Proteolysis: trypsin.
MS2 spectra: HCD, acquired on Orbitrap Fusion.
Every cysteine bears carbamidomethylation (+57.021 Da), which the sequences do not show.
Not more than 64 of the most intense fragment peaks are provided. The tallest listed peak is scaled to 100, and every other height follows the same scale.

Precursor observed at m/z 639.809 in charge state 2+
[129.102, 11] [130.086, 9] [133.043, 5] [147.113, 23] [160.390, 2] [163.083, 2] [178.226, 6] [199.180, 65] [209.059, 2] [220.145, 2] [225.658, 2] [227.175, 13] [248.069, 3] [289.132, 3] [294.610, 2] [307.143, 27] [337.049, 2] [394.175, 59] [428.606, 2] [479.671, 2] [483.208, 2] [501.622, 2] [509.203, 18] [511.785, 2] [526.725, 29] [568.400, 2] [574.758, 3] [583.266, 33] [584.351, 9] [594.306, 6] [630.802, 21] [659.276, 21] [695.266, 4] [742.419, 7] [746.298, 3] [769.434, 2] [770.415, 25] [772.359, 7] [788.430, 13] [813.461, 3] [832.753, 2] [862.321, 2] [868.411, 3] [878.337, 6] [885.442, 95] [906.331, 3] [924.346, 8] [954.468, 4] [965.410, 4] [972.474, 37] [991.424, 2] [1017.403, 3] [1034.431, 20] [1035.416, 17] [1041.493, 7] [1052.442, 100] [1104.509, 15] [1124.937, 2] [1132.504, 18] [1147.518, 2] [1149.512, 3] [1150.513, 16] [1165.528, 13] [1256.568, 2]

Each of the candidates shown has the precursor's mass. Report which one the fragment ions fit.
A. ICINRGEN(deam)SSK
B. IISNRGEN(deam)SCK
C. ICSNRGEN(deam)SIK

Option B. The number of matched b and y ions is 4 for A, 17 for B and 4 for C.

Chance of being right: 99%
Annotation:
y1-H2O 129.102
y1-NH3 130.086
imm C(cam) 133.043
y1 147.113
a2 199.180
b2 227.175
int(SC) 248.069
y2-H2O 289.132
y2 307.143
y3 394.175
y8^2 483.208
y4 509.203
y9^2 526.725
y10-NH3^2 574.758
y10^2 583.266
b5 584.351
parent-H2O^2 630.802
y6 695.266
a7 742.419
b7 770.415
b8-NH3 868.411
b8 885.442
b9-H2O 954.468
y8 965.410
b9 972.474
y9-H2O 1034.431
y9-NH3 1035.416
y9 1052.442
a10 1104.509
b10 1132.504
y10-H2O 1147.518
y10 1165.528